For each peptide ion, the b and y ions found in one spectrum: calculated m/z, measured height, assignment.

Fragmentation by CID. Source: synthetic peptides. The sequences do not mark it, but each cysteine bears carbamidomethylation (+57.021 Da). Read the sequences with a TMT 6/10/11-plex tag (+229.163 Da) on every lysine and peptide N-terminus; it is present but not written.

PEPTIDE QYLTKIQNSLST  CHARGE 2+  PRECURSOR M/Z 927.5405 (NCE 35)
1496.852 12 [y11], 1447.867 2 [b8],
1333.789 18 [y10], 1220.705 17 [y9],
1205.766 22 [b6], 1119.657 9 [y8],
1092.682 18 [b5], 868.011 81 [b11^2],
824.495 100 [b10^2], 767.953 69 [b9^2],
762.399 5 [y7], 735.424 9 [b4],
724.437 40 [b8^2], 667.398 32 [y10^2],
649.315 5 [y6], 634.376 14 [b3],
603.387 12 [b6^2], 521.292 13 [b2],
358.229 11 [b1]

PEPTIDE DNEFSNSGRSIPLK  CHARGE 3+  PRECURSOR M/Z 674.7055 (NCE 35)
1436.697 5 [b11], 1080.479 5 [b8],
1023.458 5 [b7], 936.426 12 [b6],
839.460 35 [y13^2], 823.920 12 [b13^2],
822.383 12 [b5], 786.529 20 [y5],
782.438 11 [y12^2], 767.378 8 [b12^2],
735.351 15 [b4], 718.852 29 [b11^2],
717.917 53 [y11^2], 699.497 15 [y4],
662.310 12 [b10^2], 644.383 12 [y10^2],
618.794 39 [b9^2], 600.867 3 [y9^2],
588.283 30 [b3], 586.413 100 [y3],
543.845 8 [y8^2], 500.329 5 [y7^2],
489.360 8 [y2], 459.240 8 [b2],
376.276 27 [y1], 345.197 17 [b1],
293.710 6 [y3^2]

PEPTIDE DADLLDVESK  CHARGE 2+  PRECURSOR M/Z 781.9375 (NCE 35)
1218.678 15 [y9], 1187.599 4 [b9],
1147.641 11 [y8], 1100.567 27 [b8],
1032.614 69 [y7], 971.525 16 [b7],
919.530 21 [y6], 872.456 100 [b6],
806.446 30 [y5], 757.429 25 [b5],
691.419 92 [y4], 644.345 26 [b4],
592.350 23 [y3], 574.324 2 [y8^2],
531.261 98 [b3], 463.308 40 [y2],
416.234 8 [b2], 376.276 9 [y1],
345.197 15 [b1]

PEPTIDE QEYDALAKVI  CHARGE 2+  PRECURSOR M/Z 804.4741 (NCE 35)
1377.778 2 [b8], 1250.719 11 [y9],
1121.677 21 [y8], 1020.520 14 [b7],
958.613 10 [y7], 949.483 15 [b6],
843.586 43 [y6], 836.399 10 [b5],
772.549 58 [y5], 765.362 57 [b4],
738.927 82 [b9^2], 689.393 100 [b8^2],
659.465 16 [y4], 650.335 8 [b3],
588.428 15 [y3], 561.342 3 [y8^2],
487.271 15 [b2], 358.229 8 [b1]

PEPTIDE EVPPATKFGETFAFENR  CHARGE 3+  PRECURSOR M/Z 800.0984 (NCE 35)
1217.559 7 [y10], 1112.588 13 [b16^2],
1070.490 7 [y9], 1055.567 35 [b15^2],
1020.541 21 [y16^2], 1013.469 2 [y8],
991.045 6 [b14^2], 971.007 100 [y15^2],
922.481 13 [y14^2], 917.511 10 [b13^2],
884.426 12 [y7], 881.993 9 [b12^2],
873.954 4 [y13^2], 838.436 3 [y12^2],
808.458 4 [b11^2], 787.912 3 [y11^2],
783.378 3 [y6], 757.935 10 [b10^2],
723.424 2 [b5], 693.413 4 [b9^2],
664.903 8 [b8^2], 636.310 3 [y5],
591.368 10 [b7^2], 565.273 2 [y4],
555.334 2 [b3], 458.281 24 [b2],
359.213 23 [b1], 289.162 6 [y2]

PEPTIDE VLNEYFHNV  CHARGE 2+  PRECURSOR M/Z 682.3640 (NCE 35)
1132.599 5 [b7], 1035.489 1 [y8],
995.540 44 [b6], 848.472 15 [b5],
685.408 3 [b4], 623.825 100 [b8^2],
566.803 47 [b7^2], 556.366 2 [b3],
516.257 3 [y4], 442.323 1 [b2],
369.188 10 [y3], 329.239 2 [b1],
232.129 1 [y2]

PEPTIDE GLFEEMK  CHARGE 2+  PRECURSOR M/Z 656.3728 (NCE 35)
1025.554 16 [y6], 936.470 38 [b6],
912.470 86 [y5], 805.429 91 [b5],
765.401 63 [y4], 676.387 70 [b4],
636.359 82 [y3], 547.344 43 [b3],
513.281 1 [y6^2], 507.316 100 [y2],
400.276 58 [b2], 376.276 75 [y1],
287.192 37 [b1]